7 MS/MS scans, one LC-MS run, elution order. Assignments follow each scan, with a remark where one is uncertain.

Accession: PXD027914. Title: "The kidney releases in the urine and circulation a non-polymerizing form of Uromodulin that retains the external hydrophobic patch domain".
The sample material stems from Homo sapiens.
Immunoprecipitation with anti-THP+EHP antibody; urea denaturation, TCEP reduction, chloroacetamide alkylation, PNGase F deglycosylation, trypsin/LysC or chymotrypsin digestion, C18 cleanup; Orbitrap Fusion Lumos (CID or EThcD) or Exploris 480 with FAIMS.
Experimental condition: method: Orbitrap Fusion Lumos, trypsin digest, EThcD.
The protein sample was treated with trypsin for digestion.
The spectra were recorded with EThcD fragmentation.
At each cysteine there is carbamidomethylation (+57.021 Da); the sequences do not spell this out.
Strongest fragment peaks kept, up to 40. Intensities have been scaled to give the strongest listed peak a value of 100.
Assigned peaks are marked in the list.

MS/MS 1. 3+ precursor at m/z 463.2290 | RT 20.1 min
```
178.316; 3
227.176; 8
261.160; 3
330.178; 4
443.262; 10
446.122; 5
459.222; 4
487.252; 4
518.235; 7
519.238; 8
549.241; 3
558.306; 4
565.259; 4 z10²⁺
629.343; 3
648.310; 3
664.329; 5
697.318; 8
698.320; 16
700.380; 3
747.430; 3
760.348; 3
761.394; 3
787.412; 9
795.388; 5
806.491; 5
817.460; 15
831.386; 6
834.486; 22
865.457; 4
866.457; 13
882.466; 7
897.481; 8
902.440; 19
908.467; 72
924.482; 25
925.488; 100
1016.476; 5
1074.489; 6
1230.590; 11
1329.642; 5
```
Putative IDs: {"LENSHFENGRGK": "outside chance"}

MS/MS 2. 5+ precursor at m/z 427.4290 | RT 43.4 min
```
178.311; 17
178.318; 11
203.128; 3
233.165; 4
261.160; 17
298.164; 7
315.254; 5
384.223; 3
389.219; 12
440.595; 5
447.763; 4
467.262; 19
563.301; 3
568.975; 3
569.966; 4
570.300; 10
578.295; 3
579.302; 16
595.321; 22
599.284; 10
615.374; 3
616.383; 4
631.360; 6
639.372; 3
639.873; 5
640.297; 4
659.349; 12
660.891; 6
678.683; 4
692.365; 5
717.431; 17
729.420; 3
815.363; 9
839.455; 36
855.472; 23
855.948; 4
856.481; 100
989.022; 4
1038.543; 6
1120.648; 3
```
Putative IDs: not identified

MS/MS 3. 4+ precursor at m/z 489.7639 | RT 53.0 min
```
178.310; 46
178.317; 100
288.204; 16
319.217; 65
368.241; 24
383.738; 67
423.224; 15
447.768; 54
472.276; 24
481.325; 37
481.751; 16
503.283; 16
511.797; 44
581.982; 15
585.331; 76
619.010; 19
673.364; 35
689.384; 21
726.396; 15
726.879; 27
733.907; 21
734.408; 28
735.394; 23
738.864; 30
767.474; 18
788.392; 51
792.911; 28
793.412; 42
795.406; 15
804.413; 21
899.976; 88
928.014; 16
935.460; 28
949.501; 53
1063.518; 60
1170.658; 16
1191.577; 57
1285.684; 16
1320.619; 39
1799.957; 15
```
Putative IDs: unknown

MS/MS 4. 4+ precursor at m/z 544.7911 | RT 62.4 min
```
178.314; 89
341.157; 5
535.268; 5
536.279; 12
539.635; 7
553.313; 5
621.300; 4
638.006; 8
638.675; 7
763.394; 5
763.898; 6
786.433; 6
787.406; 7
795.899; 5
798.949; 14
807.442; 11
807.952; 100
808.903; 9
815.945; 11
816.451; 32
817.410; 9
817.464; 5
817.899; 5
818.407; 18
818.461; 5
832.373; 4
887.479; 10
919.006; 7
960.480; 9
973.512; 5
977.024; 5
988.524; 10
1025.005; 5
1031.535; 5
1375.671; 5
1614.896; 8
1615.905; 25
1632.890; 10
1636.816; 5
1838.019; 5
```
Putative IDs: unknown

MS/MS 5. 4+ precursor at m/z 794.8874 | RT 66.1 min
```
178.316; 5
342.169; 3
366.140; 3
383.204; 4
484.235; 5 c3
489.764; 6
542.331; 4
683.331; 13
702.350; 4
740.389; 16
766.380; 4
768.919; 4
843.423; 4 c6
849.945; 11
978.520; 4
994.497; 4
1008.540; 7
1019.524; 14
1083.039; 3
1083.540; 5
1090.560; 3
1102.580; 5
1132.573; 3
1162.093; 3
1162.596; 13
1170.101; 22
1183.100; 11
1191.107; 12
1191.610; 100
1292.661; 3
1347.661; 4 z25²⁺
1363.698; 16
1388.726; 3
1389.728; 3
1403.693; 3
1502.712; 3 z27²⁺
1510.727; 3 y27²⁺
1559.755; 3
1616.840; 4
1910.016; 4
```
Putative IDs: {"RYM(ox)M(ox)IVDPAISSSGPAGSYRPYDEGLRR": "uncertain"}

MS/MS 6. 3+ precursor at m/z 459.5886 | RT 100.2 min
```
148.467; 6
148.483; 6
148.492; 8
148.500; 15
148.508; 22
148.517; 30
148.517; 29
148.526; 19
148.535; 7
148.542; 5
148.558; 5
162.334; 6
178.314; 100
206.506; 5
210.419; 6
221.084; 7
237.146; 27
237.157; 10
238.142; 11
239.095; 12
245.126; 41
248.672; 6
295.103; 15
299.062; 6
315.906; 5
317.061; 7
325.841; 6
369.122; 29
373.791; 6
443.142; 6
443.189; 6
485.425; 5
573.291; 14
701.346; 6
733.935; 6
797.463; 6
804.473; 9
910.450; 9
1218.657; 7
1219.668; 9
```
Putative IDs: not identified

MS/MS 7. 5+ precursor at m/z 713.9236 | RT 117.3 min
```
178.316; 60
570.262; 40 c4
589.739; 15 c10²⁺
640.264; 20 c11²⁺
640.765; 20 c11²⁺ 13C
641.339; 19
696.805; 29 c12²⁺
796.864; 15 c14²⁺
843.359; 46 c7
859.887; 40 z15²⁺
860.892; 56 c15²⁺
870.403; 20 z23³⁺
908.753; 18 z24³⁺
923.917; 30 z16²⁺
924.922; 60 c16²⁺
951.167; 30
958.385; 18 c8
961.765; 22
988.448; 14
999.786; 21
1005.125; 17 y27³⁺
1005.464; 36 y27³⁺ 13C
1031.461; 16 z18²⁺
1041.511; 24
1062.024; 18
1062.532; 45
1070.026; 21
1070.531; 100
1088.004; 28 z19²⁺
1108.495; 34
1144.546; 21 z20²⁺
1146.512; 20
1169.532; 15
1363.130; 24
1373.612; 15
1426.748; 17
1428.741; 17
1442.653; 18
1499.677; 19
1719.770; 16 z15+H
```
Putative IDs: {"HMHFDGTDYGTLLSQQMGM(ox)VYALDHDPVENK": "uncertain", "HMHFDGTDYGTLLSQQM(ox)GMVYALDHDPVENK": "uncertain"}
The doubt is over which residue is modified.